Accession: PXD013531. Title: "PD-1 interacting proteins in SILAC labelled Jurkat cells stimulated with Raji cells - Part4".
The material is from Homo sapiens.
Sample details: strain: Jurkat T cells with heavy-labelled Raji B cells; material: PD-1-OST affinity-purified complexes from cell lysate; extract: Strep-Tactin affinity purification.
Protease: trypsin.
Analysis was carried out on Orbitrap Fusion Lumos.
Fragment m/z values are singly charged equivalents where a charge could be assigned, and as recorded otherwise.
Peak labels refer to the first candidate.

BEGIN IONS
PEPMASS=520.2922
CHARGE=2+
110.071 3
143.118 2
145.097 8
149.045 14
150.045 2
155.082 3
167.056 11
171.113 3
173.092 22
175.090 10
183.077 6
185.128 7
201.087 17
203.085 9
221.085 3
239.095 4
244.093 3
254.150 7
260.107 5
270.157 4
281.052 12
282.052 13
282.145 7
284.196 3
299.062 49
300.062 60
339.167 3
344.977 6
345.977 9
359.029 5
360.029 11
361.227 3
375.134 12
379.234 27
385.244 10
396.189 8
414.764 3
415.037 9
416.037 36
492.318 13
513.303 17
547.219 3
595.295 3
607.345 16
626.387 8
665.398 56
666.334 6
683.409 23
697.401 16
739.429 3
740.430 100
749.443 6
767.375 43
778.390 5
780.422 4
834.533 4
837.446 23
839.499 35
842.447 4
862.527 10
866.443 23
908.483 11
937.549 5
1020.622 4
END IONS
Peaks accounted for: {"a(2)": 173.092, "b(2)-H2O": 183.077, "y(1)": 185.128, "b(2)": 201.087, "b(3)-H2O": 282.145, "y(2)": 284.196, "b(4)-H2O": 339.167, "y(3)": 385.244, "b(5)-H2O": 396.189, "y(4)": 513.303, "y(5)": 626.387, "y(6)-H2O": 665.398, "y(6)": 683.409, "y(7)": 740.430, "b(9)-H2O": 837.446, "y(8)": 839.499}
Interpretation: EAVGGLQTVR[Label:13C(6)15N(4)] - 99%
Modifications: a heavy SILAC label on R10
Molecular formula: C37[13C]6H76N10[15N]4O15
Calculated monoisotopic mass: 1038.5697 Da
Error: +0.1 ppm
Bonds covered: 8 of 9
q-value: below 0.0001
Protein: Antigen peptide transporter 2 (TAP2, Q03519)
Position in protein: 334-343
Residues the ladder does not order: E1-A2